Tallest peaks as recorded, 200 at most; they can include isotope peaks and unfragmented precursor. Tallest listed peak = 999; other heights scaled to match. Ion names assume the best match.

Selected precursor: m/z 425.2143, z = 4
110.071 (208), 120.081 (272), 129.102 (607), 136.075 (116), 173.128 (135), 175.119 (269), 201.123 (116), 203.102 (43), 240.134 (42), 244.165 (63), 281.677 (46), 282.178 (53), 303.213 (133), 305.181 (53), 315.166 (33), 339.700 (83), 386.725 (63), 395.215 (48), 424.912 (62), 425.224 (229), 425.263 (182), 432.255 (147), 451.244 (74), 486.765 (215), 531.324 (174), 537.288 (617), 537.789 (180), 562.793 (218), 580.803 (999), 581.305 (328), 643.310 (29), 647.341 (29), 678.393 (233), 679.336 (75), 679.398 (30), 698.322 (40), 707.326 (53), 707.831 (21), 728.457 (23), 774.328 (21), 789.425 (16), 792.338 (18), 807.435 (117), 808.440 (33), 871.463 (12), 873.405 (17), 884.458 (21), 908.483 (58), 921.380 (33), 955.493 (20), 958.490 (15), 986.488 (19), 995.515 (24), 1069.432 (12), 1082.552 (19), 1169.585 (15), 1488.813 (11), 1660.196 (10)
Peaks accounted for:
| m/z | ion |
|---|---|
| 175.119 | y1 +R |
| 303.213 | y2 +K |
| 432.255 | y3 +E |
| 531.324 | y4 +V |
| 678.393 | y5 +F |
| 339.700 | y5(2+) |
| 807.435 | y6 +E |
| 908.483 | y7 +T |
| 995.515 | y8 +S |
| 1082.552 | y9 +S |
| 1169.585 | y10 +S |
| 707.326 | y12(2+) +ED |
| 698.322 | b13(2+) |
| 789.425 | y6-H2O |
| 395.215 | y6-H2O(2+) |
| 129.102 | a2 |
| 315.166 | int(GKE) |
| 120.081 | immonium F |
| 679.398 | y5+i |
| 707.831 | y12(2+)+i |
| 808.440 | y6+i |
Sequence: VGKEDSSSTEFVEKR, probability 99%
Mods: none | Error: +0.8 ppm | Matched intensity: 36% | Bond coverage: 11 of 14 | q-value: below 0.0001 | Source protein: Sorting nexin-2 (SNX2, O60749) | Species: Homo sapiens | Residues whose order the peaks leave open: V1-K3, E4-D5

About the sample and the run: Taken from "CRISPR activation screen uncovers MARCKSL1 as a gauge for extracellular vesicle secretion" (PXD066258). organism=Homo sapiens. Proteins were digested with trypsin. The fragmentation method was HCD.